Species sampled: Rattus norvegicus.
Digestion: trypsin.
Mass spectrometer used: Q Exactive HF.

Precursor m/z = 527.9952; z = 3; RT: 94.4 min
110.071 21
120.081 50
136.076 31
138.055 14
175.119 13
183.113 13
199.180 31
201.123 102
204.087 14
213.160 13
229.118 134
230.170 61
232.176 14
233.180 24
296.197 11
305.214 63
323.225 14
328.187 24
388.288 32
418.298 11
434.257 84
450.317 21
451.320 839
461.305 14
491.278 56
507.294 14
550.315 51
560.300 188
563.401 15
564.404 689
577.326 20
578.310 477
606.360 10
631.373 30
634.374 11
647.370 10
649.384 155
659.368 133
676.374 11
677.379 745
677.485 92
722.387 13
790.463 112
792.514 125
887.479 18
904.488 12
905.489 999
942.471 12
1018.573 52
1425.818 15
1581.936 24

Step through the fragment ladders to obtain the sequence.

A precursor at m/z 527.9952 with charge 3+ means a neutral mass of 1580.964 Da.

Beginning at water plus a proton (19.018), read the y ions from the C-terminus:
y1 451.320: +432.302 = K(+304.21)
y2 564.404: +113.084 = L/I
y3 677.485: +113.081 = L/I
y4 792.514: +115.029 = D
From the final y ion to the whole peptide (MH+): 789.46 = an unread stretch

In the b series, reading runs from the N-terminus and begins at a proton (1.007):
b1 434.257: +433.250 = E with the terminal +304.21
b2 491.278: +57.021 = G
b3 578.310: +87.032 = S
b4 677.379: +99.069 = V
b5 790.463: +113.084 = L/I
b6 905.489: +115.026 = D
b7 1018.573: +113.084 = L/I
Delta (MH+ - H2O - last b): 545.39 = tentatively K(+304.21) + L/I, order unknown

(tmtpro)-EGSVLDILK(tmtpro) matches; calculated mass 1580.963 Da. Telling L from I takes more than these masses.

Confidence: 0.99
Peak labels:
201.123 → LD-CO internal
213.160 → VL internal
229.118 → LD internal
305.214 → cleaved tag
328.187 → VLD internal
434.257 → b1
451.320 → y1
491.278 → b2
550.315 → a3
560.300 → b3-H2O
564.404 → y2
578.310 → b3
649.384 → a4
659.368 → b4-H2O
677.379 → b4
677.485 → y3
790.463 → b5
792.514 → y4
887.479 → b6-H2O
905.489 → b6
1018.573 → b7